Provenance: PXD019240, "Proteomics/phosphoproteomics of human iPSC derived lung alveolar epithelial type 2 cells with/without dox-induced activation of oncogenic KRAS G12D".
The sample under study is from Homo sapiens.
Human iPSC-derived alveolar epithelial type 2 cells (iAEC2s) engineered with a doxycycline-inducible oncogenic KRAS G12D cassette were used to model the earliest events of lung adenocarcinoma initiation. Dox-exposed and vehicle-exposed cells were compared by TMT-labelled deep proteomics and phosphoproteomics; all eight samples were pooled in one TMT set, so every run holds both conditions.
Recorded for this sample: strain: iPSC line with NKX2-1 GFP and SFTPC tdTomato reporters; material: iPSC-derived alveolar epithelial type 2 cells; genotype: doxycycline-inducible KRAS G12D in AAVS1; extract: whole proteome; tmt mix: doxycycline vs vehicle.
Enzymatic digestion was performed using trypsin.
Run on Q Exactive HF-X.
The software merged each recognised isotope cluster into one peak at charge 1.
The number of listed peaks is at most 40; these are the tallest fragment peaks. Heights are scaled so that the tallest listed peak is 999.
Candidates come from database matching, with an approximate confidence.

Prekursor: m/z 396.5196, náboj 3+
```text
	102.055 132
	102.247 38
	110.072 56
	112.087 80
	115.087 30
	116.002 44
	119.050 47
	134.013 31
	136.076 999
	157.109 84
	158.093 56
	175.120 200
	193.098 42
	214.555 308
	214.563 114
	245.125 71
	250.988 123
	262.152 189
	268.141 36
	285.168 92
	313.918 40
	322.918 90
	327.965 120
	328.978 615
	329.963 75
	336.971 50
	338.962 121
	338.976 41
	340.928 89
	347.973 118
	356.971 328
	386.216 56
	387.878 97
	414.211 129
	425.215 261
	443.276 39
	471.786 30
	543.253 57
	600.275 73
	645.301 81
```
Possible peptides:
  RQEEGYYSR (0.99)
PTMs: none | Precursor mass error: +0.2 ppm | Explained intensity: 49% | Bonds covered: 7 of 8 | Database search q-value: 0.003 | Species: Homo sapiens | Measured neutral mass: 1186.537 Da
Interpreted peaks:
- Y immonium, 136.076
- y3, 425.215
- y1, 175.120
- y2, 262.152
- E immonium, 102.055
- b3, 414.211
- b2, 285.168
- y1-H2O, 157.109
- y5, 645.301
- R-NH3 immonium, 112.087
- b5, 600.275
- y2-NH3, 245.125
- b4, 543.253
- y1-NH3, 158.093
- a3, 386.216
- b2-NH3, 268.141